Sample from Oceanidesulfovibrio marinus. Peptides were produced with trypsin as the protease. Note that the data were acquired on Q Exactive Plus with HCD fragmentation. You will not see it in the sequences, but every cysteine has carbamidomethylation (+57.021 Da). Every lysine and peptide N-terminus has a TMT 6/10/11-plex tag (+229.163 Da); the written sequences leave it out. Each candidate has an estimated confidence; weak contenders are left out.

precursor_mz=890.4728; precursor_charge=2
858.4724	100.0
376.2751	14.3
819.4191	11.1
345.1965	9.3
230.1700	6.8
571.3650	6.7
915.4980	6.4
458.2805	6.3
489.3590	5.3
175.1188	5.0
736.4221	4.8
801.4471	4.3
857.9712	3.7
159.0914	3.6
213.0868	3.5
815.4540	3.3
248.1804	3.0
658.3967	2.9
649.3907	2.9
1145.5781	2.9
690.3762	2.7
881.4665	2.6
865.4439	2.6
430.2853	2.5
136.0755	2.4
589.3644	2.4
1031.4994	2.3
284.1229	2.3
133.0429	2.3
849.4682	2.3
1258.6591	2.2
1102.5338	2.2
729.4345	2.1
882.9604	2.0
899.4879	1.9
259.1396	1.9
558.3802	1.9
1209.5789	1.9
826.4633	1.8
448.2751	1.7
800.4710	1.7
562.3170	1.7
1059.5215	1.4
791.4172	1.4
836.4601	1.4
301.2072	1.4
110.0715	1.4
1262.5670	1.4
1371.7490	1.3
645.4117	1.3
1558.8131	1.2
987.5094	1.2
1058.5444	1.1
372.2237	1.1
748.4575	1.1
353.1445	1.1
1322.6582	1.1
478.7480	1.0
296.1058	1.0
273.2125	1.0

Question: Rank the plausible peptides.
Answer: DILSAADM(+15.99)ETVLTR
How sure: 99%

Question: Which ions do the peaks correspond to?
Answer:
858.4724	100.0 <p-CH4SO++>
376.2751	14.3 <?>
819.4191	11.1 <?>
345.1965	9.3 <b1+>
230.1700	6.8 <cleaved tag>
571.3650	6.7 <b3+>
915.4980	6.4 <b7+>
458.2805	6.3 <b2+>
489.3590	5.3 <?>
175.1188	5.0 <y1+>
736.4221	4.8 <?>
801.4471	4.3 <y7-CH4SO+>
857.9712	3.7 <?>
159.0914	3.6 <?>
213.0868	3.5 <?>
815.4540	3.3 <?>
248.1804	3.0 <?>
658.3967	2.9 <b4+>
649.3907	2.9 <?>
1145.5781	2.9 <y11-CH4SO+>
690.3762	2.7 <?>
881.4665	2.6 <p-H2O++>
865.4439	2.6 <y7+>
430.2853	2.5 <a2+>
136.0755	2.4 <?>
589.3644	2.4 <y5+>
1031.4994	2.3 <?>
284.1229	2.3 <?>
133.0429	2.3 <?>
849.4682	2.3 <?>
1258.6591	2.2 <y12-CH4SO+>
1102.5338	2.2 <?>
729.4345	2.1 <b5+>
882.9604	2.0 <?>
899.4879	1.9 <?>
259.1396	1.9 <y2-NH3+>
558.3802	1.9 <?>
1209.5789	1.9 <y11+>
826.4633	1.8 <?>
448.2751	1.7 <?>
800.4710	1.7 <b6+>
562.3170	1.7 <?>
1059.5215	1.4 <?>
791.4172	1.4 <?>
836.4601	1.4 <?>
301.2072	1.4 <?>
110.0715	1.4 <?>
1262.5670	1.4 <?>
1371.7490	1.3 <y13-CH4SO+>
645.4117	1.3 <?>
1558.8131	1.2 <?>
987.5094	1.2 <y9-CH4SO+>
1058.5444	1.1 <y10-CH4SO+>
372.2237	1.1 <y3-NH3+>
748.4575	1.1 <?>
353.1445	1.1 <?>
1322.6582	1.1 <y12+>
478.7480	1.0 <?>
296.1058	1.0 <?>
273.2125	1.0 <?>

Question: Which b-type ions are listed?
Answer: b1, b2, b3, b4, b5, b6 and b7.

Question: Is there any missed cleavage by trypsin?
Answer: No.